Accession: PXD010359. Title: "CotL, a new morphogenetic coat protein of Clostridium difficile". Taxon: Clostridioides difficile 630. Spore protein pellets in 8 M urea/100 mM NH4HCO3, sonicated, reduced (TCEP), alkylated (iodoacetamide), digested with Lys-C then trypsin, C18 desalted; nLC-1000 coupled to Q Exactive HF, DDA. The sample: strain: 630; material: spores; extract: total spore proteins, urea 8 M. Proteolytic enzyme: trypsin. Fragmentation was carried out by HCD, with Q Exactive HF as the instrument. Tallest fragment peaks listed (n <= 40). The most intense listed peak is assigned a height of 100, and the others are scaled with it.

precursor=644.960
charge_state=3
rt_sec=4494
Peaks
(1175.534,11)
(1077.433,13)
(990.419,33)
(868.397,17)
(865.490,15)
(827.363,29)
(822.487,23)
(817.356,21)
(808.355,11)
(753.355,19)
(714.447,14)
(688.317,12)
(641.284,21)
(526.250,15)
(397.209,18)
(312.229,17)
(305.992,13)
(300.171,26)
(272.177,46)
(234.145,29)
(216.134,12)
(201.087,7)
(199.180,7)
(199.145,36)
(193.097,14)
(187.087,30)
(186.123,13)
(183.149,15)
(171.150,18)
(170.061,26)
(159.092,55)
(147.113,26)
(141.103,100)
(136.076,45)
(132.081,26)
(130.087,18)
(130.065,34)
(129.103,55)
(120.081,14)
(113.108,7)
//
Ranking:
#1 LWEEAEK[Carbamidomethyl]YWDEYSK: very likely
Formula: C90H121N19O29
Theoretical neutral mass: 1931.8578 Da
Explained intensity: 51%
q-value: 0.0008
Protein match: Uncharacterized protein (CD630_15810, Q186D6)
Protein's organism: Clostridioides difficile
Precursor neutral mass: 1931.858 Da
Residues whose order the peaks leave open: L1-W2, A5-E6
Interpreted peaks: {"y1": 147.113, "y2": 234.145, "y3": 397.209, "y4": 526.250, "y5": 641.284, "y6": 827.363, "y7": 990.419, "y8": 1175.534, "y10++": 688.317, "y12++": 817.356, "b2": 300.171, "y1-H2O": 129.103, "y1-NH3": 130.087, "y2-H2O": 216.134, "y12-H2O++": 808.355, "a2": 272.177, "internal EA": 201.087, "Y immonium": 136.076, "W immonium": 159.092}